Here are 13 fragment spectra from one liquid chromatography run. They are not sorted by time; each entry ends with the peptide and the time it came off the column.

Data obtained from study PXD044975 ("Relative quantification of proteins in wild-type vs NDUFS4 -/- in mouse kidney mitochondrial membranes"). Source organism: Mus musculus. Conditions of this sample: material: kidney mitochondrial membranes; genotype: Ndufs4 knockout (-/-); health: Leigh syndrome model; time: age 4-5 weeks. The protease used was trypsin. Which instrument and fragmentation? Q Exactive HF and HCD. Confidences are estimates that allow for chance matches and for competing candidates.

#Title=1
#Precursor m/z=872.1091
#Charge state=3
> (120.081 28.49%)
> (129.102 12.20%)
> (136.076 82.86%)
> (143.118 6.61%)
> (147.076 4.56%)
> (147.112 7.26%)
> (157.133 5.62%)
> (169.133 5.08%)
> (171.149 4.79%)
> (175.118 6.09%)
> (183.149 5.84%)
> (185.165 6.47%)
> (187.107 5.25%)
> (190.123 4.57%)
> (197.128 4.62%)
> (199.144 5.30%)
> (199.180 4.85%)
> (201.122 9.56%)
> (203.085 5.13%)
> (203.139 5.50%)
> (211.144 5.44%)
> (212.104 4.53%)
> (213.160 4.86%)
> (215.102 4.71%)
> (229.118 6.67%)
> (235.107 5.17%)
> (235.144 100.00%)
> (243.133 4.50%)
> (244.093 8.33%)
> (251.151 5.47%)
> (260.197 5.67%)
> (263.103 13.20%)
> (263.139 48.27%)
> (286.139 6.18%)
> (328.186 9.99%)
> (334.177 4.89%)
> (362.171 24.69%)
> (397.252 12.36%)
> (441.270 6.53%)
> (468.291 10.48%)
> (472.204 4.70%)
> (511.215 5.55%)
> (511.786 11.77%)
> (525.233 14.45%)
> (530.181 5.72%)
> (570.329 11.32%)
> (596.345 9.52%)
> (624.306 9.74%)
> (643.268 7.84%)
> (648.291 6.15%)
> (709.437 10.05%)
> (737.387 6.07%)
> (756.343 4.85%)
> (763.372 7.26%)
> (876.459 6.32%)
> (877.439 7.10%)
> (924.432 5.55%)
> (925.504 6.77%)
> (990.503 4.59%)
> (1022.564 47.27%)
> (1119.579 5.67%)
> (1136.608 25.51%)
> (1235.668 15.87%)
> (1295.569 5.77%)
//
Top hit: YVFDVLDQDGNIVNPSEIQAHLK, probability 99%
Fragment assignments: 235.144 a2 | 136.076 Imm-Y | 263.139 b2 | 1022.564 y9 | 120.081 Imm-F | 1136.608 y10 | 362.171 int. VFD | 1235.668 y11 | 525.233 b4 | 263.103 int. FD | 397.252 y3 | 129.102 y1-18 | 511.786 y9^2 | 468.291 y4 | 709.437 y6 | 328.186 int. DVL | 624.306 b5 | 201.122 int. LD-28 | 596.345 y5 | 244.093 int. DQ | 147.112 y1 | 925.504 y8 | 229.118 int. LD | 185.165 int. VL-28 | 737.387 b6 | 260.197 y2 | 1119.579 y10-17 | 251.151 int. HL | 187.107 int. DV-28 | 235.107 int. FD-28 | 213.160 int. VL | 215.102 int. DV | 472.204 int. LDQD | 212.104 int. NP | 243.133 int. EI
Recorded at 58.5 min

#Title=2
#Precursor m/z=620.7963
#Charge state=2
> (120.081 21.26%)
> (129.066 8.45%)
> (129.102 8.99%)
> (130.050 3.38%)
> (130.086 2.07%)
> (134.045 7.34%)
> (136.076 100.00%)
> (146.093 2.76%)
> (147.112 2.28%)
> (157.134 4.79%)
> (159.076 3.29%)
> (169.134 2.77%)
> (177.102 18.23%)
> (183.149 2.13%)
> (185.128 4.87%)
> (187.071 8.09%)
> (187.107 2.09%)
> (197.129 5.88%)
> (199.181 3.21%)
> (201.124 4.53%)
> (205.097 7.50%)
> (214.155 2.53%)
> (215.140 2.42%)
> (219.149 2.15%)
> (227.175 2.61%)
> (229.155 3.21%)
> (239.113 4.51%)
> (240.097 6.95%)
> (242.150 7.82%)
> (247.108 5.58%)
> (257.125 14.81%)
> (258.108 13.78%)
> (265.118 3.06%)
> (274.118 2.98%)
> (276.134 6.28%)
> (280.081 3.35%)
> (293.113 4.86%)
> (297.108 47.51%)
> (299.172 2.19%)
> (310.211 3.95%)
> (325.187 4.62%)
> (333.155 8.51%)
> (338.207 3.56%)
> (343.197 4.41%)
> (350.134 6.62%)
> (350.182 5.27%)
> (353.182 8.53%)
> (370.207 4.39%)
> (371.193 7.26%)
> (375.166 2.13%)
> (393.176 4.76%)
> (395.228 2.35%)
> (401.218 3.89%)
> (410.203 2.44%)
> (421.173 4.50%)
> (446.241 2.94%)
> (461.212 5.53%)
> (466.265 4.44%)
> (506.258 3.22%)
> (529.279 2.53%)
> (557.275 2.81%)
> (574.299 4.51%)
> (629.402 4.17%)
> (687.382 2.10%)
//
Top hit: GFQQILAGEYD, probability 99%
Fragment assignments: 136.076 Imm-Y | 297.108 y2 | 120.081 Imm-F | 177.102 a2 | 257.125 int. QQ | 258.108 int. AGE | 333.155 b3 | 129.066 int. AG | 187.071 int. GE | 242.150 int. QI | 205.097 b2 | 134.045 y1 | 371.193 int. LAGE | 240.097 int. AGE-18 | 350.134 int. GEY | 276.134 int. FQ | 461.212 b4 | 185.128 int. LA | 293.113 int. EY | 157.134 int. LA-28 | 574.299 b5 | 421.173 int. AGEY | 370.207 int. QQI | 159.076 int. GE-28 | 199.181 int. IL-28 | 265.118 int. EY-28 | 557.275 b5-17 | 227.175 int. IL | 214.155 int. QI-28 | 687.382 b6
Recorded at 53.7 min

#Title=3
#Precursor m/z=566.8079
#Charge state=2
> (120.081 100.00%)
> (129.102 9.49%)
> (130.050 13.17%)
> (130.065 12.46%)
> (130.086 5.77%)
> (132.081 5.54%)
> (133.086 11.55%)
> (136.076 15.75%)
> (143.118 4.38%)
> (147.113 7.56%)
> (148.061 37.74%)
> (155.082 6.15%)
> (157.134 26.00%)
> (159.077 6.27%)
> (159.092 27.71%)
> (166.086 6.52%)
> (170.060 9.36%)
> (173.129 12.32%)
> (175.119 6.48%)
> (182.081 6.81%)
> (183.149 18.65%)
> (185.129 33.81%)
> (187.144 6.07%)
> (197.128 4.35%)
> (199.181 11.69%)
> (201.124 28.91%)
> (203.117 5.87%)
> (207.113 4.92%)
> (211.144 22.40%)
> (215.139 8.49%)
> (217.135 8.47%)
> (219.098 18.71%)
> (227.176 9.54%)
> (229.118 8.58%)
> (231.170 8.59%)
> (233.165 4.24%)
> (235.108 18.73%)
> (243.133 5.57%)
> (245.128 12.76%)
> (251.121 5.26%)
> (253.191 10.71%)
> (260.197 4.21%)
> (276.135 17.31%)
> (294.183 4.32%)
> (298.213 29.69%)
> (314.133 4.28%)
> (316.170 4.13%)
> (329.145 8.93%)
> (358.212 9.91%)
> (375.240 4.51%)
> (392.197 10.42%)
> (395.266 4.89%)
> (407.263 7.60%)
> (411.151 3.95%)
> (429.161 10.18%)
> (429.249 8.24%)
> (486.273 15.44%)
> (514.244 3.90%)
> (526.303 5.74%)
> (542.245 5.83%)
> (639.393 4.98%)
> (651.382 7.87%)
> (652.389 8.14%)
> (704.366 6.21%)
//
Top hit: IALMPLFQAE, probability 99%
Fragment assignments: 120.081 Imm-F | 148.061 y1 | 185.129 b2 | 298.213 b3 | 157.134 a2 | 219.098 y2 | 486.273 int. PLFQ | 130.050 y1-18 | 358.212 int. PLF | 329.145 y3-18 | 429.249 b4 | 704.366 y6 | 526.303 b5 | 639.393 b6 | 316.170 int. ALM
Recorded at 64.2 min

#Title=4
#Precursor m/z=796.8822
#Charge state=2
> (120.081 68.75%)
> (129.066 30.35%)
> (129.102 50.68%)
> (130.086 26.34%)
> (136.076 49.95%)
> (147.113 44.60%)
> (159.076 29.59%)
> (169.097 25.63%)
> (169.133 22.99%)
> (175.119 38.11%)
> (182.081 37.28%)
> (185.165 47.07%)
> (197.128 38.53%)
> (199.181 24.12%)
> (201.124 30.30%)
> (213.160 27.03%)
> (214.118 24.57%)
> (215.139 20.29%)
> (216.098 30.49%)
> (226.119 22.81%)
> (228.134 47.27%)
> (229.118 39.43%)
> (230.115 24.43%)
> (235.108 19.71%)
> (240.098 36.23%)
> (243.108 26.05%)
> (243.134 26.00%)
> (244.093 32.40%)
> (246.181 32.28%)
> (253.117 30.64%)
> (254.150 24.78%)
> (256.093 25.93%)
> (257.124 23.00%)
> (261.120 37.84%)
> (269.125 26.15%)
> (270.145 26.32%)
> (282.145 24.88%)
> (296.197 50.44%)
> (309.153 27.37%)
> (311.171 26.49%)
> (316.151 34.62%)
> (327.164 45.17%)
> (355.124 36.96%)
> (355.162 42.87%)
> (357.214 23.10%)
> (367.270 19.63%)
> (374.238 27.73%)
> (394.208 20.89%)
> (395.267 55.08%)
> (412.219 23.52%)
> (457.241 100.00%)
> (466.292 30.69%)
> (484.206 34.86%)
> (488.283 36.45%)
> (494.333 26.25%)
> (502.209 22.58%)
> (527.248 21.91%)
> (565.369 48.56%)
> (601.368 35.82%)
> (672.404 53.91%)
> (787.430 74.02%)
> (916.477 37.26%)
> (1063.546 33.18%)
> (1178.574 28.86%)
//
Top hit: ASQQDFEN[Deamidated]ALNQVK, probability 99%
Fragment assignments: 787.430 y7 | 120.081 Imm-F | 672.404 y6 | 129.102 y1-18 | 147.113 y1 | 916.477 y8 | 488.283 y4 | 601.368 y5 | 1063.546 y9 | 246.181 y2 | 159.076 b2 | 1178.574 y10 | 374.238 y3 | 130.086 y1-17 | 269.125 b3-18 | 357.214 y3-17
Recorded at 32.8 min

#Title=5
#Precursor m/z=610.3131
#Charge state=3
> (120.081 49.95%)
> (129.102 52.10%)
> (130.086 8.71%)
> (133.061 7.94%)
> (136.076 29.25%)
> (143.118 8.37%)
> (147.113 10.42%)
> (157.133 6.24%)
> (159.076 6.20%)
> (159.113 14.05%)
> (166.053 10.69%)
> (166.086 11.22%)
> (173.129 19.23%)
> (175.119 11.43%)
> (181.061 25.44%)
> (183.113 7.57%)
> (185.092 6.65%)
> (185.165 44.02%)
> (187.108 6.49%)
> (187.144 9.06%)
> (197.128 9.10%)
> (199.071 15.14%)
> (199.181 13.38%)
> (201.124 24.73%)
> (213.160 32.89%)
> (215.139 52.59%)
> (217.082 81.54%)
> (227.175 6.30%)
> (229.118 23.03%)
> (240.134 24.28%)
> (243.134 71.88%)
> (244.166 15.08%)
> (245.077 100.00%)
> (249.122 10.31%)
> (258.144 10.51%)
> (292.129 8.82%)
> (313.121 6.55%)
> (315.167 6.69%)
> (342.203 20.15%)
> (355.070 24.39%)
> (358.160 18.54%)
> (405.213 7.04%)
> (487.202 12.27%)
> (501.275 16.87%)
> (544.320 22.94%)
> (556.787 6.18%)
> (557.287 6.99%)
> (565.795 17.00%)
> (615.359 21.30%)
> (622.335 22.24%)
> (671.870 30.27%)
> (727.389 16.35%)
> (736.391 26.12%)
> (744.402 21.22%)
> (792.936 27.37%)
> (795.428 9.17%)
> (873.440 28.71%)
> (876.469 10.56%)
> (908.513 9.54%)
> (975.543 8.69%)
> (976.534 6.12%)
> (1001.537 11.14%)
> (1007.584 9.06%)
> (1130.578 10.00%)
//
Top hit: DELEVIEKEEAGSRPK, probability 99%
Fragment assignments: 245.077 b2 | 217.082 a2 | 243.134 int. EL | 215.139 int. EL-28 | 129.102 y1-18 | 185.165 int. VI-28 | 213.160 int. VI | 671.870 y12^2 | 873.440 y8 | 792.936 y14^2 | 736.391 y13^2 | 201.124 int. EV-28 | 240.134 int. EK-18 | 229.118 int. EV | 544.320 y5 | 622.335 y11^2 | 615.359 y6 | 744.402 y7 | 342.203 int. LEV | 358.160 b3 | 565.795 y10^2 | 501.275 y9^2 | 727.389 y13-18^2 | 244.166 y2 | 487.202 b4 | 1001.537 y9 | 258.144 int. EK | 147.113 y1 | 1130.578 y10 | 130.086 y1-17 | 557.287 y10-18^2 isotope | 556.787 y10-18^2
Recorded at 34.3 min

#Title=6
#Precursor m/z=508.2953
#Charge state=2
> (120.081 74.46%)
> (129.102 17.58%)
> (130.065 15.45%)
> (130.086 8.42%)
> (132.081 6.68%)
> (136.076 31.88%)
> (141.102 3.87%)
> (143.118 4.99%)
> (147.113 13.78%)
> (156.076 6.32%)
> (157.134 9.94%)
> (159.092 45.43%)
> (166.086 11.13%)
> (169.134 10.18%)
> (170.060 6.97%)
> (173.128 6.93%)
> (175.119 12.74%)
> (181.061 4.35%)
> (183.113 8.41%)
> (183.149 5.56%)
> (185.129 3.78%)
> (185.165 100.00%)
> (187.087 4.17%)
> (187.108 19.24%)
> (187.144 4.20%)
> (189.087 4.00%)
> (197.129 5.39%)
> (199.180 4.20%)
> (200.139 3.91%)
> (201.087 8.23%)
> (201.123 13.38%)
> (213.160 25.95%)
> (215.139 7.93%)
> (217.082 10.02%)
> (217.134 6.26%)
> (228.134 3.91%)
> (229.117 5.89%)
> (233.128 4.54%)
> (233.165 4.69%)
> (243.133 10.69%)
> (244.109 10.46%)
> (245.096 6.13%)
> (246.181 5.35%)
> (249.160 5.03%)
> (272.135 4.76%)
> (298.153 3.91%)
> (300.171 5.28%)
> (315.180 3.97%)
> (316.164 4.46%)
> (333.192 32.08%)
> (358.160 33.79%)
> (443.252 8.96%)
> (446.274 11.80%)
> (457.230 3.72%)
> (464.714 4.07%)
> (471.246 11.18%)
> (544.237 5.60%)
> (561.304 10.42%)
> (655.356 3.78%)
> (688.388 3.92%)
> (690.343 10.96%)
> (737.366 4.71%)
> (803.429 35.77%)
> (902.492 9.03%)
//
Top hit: IVIEDLWK, probability 99%
Fragment assignments: 185.165 a2 | 159.092 Imm-W | 803.429 y6 | 358.160 int. IED | 333.192 y2 | 213.160 b2 | 129.102 y1-18 | 147.113 y1 | 446.274 y3 | 471.246 int. IEDL | 690.343 y5 | 561.304 y4 | 902.492 y7 | 130.086 y1-17 | 544.237 int. EDLW | 316.164 y2-17 | 315.180 y2-18 | 457.230 int. VIED
Recorded at 49.4 min

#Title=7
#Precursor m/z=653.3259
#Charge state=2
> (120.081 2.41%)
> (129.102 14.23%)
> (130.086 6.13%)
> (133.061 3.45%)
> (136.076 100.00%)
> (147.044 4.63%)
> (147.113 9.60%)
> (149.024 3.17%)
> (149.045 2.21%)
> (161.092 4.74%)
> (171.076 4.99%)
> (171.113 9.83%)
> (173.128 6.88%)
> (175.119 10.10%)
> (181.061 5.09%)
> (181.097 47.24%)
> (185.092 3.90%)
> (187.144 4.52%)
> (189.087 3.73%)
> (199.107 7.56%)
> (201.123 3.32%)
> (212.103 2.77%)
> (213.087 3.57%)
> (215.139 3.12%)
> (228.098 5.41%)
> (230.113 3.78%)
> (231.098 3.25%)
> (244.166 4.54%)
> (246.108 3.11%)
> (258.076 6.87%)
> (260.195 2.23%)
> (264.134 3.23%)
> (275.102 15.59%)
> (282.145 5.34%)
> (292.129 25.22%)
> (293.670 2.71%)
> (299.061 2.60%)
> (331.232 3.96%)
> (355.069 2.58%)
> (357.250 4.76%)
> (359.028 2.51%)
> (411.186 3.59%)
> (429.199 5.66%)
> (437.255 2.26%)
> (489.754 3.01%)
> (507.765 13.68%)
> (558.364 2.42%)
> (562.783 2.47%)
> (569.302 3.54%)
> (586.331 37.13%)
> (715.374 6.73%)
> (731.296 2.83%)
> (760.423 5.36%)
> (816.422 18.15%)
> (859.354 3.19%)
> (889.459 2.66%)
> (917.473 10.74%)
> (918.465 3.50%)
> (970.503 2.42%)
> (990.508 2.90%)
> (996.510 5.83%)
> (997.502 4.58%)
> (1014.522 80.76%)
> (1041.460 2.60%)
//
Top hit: YQPTTEPVSQR, probability 99%
Fragment assignments: 136.076 Imm-Y | 1014.522 y9 | 181.097 int. PT-18 | 586.331 y5 | 292.129 b2 | 816.422 y7 | 275.102 b2-17 | 507.765 y9^2 | 917.473 y8 | 175.119 y1 | 171.113 int. PT-28 | 199.107 int. PT | 715.374 y6 | 996.510 y9-18 | 429.199 int. PTTE | 997.502 y9-17 | 213.087 int. TE-18 | 569.302 y5-17 | 231.098 int. TE | 264.134 a2 | 293.670 y5^2
Recorded at 18.6 min

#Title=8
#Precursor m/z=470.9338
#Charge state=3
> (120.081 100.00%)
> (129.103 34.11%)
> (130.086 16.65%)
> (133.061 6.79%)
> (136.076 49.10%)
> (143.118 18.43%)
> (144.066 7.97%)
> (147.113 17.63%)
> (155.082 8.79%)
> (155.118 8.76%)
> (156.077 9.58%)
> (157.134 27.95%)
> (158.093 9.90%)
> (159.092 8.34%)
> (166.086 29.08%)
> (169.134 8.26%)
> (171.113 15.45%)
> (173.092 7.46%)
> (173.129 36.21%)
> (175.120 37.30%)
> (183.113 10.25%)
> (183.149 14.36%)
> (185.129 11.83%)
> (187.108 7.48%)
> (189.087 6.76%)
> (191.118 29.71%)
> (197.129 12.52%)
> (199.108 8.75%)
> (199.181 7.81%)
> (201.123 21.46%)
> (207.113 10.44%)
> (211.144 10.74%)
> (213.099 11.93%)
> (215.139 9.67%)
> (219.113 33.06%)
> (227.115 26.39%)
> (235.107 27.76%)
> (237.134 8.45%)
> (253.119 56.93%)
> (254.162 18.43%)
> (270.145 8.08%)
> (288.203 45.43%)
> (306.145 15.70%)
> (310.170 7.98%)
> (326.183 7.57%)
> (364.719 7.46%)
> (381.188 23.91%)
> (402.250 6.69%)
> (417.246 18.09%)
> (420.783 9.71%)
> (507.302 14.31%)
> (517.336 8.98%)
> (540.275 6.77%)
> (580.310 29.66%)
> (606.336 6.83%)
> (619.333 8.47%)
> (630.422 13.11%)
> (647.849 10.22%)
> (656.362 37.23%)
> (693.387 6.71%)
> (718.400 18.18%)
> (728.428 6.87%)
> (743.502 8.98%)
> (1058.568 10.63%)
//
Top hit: VPRPGPNIYELR, probability 99%
Fragment assignments: 136.076 Imm-Y | 288.203 y2 | 175.120 y1 | 656.362 y11^2 | 580.310 y4 | 718.400 b7 | 417.246 y3 | 507.302 b5 | 197.129 b2 | 1058.568 y9 | 647.849 y11-17^2 | 158.093 y1-17 | 619.333 int. PRPGPN | 169.134 a2 | 693.387 y5
Recorded at 32.2 min

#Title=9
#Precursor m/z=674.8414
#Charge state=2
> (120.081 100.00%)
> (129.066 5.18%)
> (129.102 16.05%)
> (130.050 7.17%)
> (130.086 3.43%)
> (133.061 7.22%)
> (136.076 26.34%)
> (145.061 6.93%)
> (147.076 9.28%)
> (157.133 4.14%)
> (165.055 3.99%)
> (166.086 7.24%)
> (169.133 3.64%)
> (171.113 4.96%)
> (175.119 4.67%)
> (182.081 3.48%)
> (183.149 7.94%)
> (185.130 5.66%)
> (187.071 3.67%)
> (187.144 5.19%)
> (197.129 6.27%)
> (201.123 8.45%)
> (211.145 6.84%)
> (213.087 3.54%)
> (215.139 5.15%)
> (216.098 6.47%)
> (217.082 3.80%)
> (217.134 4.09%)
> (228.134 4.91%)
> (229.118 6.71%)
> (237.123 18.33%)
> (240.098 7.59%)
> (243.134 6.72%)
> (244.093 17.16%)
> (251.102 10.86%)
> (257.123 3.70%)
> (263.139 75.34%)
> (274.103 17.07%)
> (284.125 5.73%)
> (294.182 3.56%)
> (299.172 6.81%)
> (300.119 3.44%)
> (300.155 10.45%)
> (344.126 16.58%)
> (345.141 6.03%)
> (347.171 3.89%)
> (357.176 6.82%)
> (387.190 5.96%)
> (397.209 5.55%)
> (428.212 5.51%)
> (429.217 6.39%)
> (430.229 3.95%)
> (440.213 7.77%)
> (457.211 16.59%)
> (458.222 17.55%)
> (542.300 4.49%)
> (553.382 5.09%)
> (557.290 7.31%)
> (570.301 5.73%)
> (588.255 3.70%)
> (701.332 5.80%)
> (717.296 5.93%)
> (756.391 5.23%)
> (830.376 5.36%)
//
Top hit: SGELAVQALDQFA, probability 99%
Fragment assignments: 120.081 Imm-F | 237.123 y2 | 458.222 b5 | 274.103 b3 | 300.155 int. GEL | 440.213 b5-18 | 557.290 b6 | 145.061 b2 | 357.176 int. LDQ | 299.172 int. AVQ | 387.190 b4 | 428.212 int. QALD | 756.391 b8 | 430.229 a5 | 347.171 y3-18
Recorded at 58.4 min

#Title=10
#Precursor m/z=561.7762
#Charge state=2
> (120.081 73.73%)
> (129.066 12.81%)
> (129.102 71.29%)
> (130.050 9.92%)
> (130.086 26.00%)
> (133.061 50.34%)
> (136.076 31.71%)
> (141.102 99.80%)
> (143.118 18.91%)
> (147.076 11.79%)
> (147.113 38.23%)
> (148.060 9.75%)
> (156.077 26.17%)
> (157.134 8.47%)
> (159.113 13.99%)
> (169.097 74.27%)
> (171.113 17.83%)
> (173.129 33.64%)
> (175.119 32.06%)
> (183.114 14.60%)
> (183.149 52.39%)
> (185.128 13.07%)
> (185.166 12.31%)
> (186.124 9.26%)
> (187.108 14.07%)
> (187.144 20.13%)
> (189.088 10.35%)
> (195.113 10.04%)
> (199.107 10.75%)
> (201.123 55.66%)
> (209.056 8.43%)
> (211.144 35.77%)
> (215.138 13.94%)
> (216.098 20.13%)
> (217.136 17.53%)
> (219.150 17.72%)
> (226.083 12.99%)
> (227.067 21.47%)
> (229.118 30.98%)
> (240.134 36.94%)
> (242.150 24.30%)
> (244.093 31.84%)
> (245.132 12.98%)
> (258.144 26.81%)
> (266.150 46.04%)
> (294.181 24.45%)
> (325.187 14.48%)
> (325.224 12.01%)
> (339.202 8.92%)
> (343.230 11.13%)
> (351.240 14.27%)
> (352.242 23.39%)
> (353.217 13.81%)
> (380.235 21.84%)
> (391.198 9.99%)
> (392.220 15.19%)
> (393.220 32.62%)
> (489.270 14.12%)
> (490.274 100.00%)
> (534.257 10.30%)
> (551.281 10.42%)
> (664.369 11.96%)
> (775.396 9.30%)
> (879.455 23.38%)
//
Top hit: DQSQIQEFK, probability 99%
Fragment assignments: 120.081 Imm-F | 129.102 y1-18 | 147.113 y1 | 244.093 b2 | 130.086 y1-17 | 294.181 y2 | 879.455 y7 | 227.067 b2-17 | 216.098 a2 | 226.083 b2-18 | 664.369 y5 | 551.281 y4 | 534.257 y4-17 | 775.396 y6-17
Recorded at 24.2 min

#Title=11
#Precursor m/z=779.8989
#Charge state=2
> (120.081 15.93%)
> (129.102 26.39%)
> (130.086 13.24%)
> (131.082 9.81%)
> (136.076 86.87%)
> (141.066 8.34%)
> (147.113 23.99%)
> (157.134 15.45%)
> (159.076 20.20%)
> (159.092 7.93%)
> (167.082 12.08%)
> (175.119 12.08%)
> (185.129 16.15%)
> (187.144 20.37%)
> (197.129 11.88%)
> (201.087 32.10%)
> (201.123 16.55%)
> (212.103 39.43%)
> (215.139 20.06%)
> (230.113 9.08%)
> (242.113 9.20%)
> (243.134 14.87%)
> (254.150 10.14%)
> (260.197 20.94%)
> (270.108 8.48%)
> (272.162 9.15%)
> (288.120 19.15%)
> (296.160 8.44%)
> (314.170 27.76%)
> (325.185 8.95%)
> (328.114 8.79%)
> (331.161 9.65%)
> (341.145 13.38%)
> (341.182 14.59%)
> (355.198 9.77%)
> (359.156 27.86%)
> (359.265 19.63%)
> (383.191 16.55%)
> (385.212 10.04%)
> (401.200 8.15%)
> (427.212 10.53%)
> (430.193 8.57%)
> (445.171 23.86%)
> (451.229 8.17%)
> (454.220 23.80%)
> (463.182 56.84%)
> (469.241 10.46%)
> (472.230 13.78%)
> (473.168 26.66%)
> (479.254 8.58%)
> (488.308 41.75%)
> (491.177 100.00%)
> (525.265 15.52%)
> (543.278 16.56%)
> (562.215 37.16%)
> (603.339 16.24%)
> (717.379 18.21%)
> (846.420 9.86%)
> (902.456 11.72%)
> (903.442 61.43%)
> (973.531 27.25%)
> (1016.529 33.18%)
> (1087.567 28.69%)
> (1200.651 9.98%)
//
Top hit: ASAELALGENN[Deamidated]EVLK, probability 95%
Fragment assignments: 903.442 y8 | 488.308 y4 | 212.103 b3-18 | 1016.529 y9 | 1087.567 y10 | 359.156 b4 | 314.170 int. AEL | 129.102 y1-18 | 147.113 y1 | 260.197 y2 | 159.076 b2 | 359.265 y3 | 288.120 int. SAE | 717.379 y6 | 543.278 b6 | 603.339 y5 | 525.265 b6-18 | 341.145 b4-18 | 130.086 y1-17 | 385.212 int. AELA | 1200.651 y11 | 846.420 y7 | 131.082 a2 | 331.161 a4 | 230.113 b3 | 270.108 int. SAE-18 | 296.160 int. AEL-18 | 141.066 b2-18
Recorded at 37.9 min

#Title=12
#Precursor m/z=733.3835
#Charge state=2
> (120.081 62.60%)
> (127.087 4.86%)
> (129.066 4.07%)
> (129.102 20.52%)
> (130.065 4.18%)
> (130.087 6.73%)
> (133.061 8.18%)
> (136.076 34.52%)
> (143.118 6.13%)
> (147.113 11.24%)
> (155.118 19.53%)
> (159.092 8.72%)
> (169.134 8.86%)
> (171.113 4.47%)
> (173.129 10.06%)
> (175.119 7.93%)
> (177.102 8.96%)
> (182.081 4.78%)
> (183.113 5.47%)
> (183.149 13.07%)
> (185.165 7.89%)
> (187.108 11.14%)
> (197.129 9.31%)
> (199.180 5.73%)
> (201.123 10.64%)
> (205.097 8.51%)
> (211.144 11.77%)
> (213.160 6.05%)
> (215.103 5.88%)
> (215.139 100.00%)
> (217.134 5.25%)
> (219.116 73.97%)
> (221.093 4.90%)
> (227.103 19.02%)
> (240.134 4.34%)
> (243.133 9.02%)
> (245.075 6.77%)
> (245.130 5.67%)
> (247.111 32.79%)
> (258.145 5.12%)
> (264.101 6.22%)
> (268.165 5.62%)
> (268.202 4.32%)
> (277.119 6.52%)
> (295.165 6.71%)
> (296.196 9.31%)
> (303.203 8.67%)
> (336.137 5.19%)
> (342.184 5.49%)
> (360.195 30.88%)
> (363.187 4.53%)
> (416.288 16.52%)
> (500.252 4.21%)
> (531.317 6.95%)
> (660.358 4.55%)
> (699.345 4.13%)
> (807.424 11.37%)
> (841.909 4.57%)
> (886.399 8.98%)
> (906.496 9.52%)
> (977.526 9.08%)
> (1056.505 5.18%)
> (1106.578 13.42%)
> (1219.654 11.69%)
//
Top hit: M[Oxidation]VIEAVFEDLGVK, probability 99%
Fragment assignments: 219.116 a2 | 120.081 Imm-F | 247.111 b2 | 360.195 b3 | 129.102 y1-18 | 416.288 y4 | 1106.578 y10 | 1219.654 y11 | 807.424 y7 | 147.113 y1 | 906.496 y8 | 296.196 b3-64 | 977.526 y9 | 303.203 y3 | 531.317 y5 | 130.087 y1-17 | 342.184 b3-18 | 183.113 b2-64 | 660.358 y6
Recorded at 57.2 min

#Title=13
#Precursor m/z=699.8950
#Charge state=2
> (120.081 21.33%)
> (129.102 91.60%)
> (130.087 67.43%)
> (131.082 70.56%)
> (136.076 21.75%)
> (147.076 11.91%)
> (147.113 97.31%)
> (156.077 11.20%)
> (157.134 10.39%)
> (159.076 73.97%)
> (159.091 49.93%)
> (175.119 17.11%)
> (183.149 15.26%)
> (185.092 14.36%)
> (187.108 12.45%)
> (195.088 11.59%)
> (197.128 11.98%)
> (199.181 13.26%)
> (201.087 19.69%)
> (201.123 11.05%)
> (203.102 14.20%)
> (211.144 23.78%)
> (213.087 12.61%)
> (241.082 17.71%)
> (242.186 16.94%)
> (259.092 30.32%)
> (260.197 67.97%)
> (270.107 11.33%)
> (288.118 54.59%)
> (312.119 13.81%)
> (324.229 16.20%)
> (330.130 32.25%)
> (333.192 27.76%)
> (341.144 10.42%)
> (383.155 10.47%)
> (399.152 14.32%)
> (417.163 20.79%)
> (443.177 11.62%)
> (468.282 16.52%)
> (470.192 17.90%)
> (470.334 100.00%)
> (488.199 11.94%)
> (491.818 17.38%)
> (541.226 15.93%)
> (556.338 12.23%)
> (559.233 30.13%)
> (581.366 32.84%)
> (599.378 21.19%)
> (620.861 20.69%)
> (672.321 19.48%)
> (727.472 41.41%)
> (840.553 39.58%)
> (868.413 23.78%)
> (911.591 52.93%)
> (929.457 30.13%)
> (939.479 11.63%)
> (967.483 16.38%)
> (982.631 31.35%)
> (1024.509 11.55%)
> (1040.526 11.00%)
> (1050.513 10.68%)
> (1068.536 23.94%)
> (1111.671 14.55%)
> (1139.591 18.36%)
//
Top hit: SAEEAALKEPIIK, probability 99%
Fragment assignments: 470.334 y4 | 147.113 y1 | 129.102 y1-18 | 159.076 b2 | 131.082 a2 | 260.197 y2 | 130.087 y1-17 | 288.118 b3 | 911.591 y8 | 727.472 y6 | 840.553 y7 | 581.366 y5-18 | 330.130 int. AEE | 982.631 y9 | 259.092 int. EE | 559.233 b6 | 929.457 b9 | 211.144 int. PI | 599.378 y5 | 417.163 b4 | 620.861 y11^2 | 201.087 int. AE | 672.321 b7 | 1139.591 b11 | 470.192 b5-18 | 241.082 int. EE-18 | 491.818 y9^2 | 242.186 y2-18 | 468.282 int. LKEP | 324.229 int. PII | 541.226 b6-18 | 183.149 int. PI-28 | 1111.671 y10 | 399.152 b4-18 | 312.119 int. AEE-18 | 556.338 y10^2 | 488.199 b5 | 270.107 b3-18
Recorded at 28.4 min